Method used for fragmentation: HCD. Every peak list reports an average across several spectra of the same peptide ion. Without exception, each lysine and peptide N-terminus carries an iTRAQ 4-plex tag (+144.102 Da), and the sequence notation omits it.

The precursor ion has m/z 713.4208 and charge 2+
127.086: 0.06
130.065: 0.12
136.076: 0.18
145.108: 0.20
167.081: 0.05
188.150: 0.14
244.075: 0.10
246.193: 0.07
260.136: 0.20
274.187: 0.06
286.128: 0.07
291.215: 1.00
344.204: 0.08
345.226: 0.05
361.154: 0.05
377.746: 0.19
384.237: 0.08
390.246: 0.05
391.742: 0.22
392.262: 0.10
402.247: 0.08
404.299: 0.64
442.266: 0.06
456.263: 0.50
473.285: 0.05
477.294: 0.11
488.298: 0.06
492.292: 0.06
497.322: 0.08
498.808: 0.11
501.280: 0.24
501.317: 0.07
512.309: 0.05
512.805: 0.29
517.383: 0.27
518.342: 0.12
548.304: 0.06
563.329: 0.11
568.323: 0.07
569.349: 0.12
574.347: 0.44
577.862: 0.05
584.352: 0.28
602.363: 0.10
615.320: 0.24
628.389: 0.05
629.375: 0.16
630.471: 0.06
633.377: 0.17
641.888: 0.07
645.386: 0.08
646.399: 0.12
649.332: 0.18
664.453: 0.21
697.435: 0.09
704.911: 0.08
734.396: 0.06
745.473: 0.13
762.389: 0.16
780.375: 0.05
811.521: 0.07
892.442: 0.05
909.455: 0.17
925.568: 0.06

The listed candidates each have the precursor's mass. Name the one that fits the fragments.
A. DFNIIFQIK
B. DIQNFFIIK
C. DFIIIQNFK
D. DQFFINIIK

B, which is DIQNFFIIK.

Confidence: near certain
Assigned peaks: 145.108 tag ion | 260.136 b1 | 274.187 y1-17 | 291.215 y1 | 345.226 a2 | 404.299 y2 | 473.285 a3 | 501.280 b3 | 517.383 y3 | 615.320 b4 | 664.453 y4 | 704.911 parent-17^2 | 734.396 a5 | 762.389 b5 | 811.521 y5 | 892.442 b6-17 | 909.455 b6 | 925.568 y6